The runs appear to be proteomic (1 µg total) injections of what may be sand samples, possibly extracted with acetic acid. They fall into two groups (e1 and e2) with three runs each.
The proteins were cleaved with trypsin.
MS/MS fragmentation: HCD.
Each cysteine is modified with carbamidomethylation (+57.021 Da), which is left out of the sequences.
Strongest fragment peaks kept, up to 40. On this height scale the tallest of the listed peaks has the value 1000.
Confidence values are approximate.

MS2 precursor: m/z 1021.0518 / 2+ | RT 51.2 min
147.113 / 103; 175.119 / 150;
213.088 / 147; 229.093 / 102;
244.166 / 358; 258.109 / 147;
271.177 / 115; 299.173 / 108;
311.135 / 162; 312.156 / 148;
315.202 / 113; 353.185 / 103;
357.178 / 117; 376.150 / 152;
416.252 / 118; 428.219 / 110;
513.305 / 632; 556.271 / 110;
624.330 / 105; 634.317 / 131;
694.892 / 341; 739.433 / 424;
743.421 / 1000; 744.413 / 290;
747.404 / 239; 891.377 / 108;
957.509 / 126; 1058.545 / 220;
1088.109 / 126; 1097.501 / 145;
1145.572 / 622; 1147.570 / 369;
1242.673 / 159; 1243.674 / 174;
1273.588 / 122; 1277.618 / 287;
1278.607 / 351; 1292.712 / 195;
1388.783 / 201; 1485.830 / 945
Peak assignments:
- y1, 147.113
- y2, 244.166
- PVD internal, 312.156
- y3, 315.202
- b3, 357.178
- b4, 428.219
- b6, 556.271
- PPPVNE internal, 634.317
- y13 2+, 694.892
- y7, 739.433
- y14 2+, 743.421
- y13, 1388.783
- y14, 1485.830
Best hit: VEQAGAPPPVNEIPVDIAPK
Est. probability: 90%
Monoisotopic mass: 2040.0892 Da
Error: -0.1 ppm
Explained intensity: 42%
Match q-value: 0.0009
Neutral mass: 2040.089 Da
Order not fixed by the main ion series: V1-Q3, G5-A6, P8-I13, P14-I17